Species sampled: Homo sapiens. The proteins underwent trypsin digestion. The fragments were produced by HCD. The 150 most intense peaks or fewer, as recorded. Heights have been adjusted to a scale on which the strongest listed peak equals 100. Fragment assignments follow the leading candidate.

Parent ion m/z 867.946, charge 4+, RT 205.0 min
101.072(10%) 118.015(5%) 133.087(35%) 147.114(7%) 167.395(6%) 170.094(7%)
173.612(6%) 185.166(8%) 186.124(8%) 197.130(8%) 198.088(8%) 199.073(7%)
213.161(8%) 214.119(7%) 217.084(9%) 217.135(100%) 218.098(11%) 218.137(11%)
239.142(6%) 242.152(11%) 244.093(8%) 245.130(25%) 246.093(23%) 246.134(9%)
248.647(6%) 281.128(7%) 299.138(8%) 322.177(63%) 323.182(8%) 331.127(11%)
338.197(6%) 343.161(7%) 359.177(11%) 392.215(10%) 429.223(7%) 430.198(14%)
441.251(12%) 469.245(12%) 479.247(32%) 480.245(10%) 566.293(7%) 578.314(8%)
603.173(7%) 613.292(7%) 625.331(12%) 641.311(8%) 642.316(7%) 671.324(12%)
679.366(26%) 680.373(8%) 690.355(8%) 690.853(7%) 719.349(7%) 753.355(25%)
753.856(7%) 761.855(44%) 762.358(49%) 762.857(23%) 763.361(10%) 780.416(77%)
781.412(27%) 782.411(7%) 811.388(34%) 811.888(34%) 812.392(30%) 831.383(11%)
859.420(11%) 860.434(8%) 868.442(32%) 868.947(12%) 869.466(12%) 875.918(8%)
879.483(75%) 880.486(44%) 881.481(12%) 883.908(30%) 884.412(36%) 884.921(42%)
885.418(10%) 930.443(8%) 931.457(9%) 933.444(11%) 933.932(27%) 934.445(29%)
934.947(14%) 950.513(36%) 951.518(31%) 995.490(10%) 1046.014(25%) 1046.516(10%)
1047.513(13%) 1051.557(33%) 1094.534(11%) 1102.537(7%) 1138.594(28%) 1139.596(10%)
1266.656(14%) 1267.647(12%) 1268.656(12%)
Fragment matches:
imm. Q 101.072
y1 147.114
a2 197.130
b3 322.177
b3 iso1 323.182
int. SEN 331.127
int. ENV 343.161
y4 392.215
int. VSEN 430.198
a4 441.251
b4 469.245
y5 479.247
b5 566.293
y6 578.314
y7 679.366
y7 iso1 680.373
y8 780.416
y8 iso1 781.412
y8 iso2 782.411
b8 811.388
b8 iso1 812.392
y9 879.483
y9 iso1 880.486
b18-NH3^2 930.443
y10 950.513
y10 iso1 951.518
y11 1051.557
y12 1138.594
y12 iso1 1139.596
y13 1266.656
Sequence: (-17.03)-QIPFPSGTPLHANSMVSENVIQSTAVTTVSSGTK
Confidence: 90%
Modifications: cyclisation to pyroglutamate on the N-terminus | Theoretical neutral mass: 3467.7242 Da | Share of listed intensity explained: 40% | Order taken from the database: Q1-P3, S6-T8, P9-I21, S31-T33